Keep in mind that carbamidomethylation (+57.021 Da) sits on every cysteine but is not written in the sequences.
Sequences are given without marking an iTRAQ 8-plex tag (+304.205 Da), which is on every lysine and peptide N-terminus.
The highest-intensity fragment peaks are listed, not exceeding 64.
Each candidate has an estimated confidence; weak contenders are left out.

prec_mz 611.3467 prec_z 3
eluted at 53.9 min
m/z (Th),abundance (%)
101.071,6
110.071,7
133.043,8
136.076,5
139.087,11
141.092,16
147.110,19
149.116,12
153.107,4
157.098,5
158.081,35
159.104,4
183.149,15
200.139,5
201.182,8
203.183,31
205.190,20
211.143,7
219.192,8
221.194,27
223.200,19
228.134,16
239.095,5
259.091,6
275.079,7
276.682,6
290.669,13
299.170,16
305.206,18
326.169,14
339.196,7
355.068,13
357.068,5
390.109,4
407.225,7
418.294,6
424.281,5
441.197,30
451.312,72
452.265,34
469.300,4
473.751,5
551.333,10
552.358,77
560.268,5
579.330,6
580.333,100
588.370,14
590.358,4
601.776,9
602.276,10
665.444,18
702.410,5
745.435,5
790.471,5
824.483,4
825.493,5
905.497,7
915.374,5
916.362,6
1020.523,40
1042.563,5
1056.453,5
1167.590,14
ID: FQPLDDFLTK
Conf.: 0.99
Molecular formula: C72[13C]14H134N18[15N]2O23; Mass error: -8.6 ppm; Matched intensity: 43%; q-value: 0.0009; Protein match: Uncharacterized protein (C7M84_021339, A0A3R7NEK6); Position in protein: 468-477; Observed mass: 1831.018 Da; Termini: one end was not made by the enzyme; Residues the ladder does not order: F1-Q2, P3-L4
Annotated peaks:
y(1)+	451.312
y(2)+	552.358
y(2)++	276.682
y(3)+	665.444
y(6)+	1042.563
b(2)+	580.333
b(4)+	790.471
b(5)+	905.497
b(6)+	1020.523
b(7)+	1167.590
a(1)+	424.281
internal PLD	326.169
internal PLDD	441.197
imm Q	101.071

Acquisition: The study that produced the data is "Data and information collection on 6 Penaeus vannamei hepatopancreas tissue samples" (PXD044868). The sample under study is from Penaeus vannamei. Digestion enzyme: trypsin. Instrument = Q Exactive HF.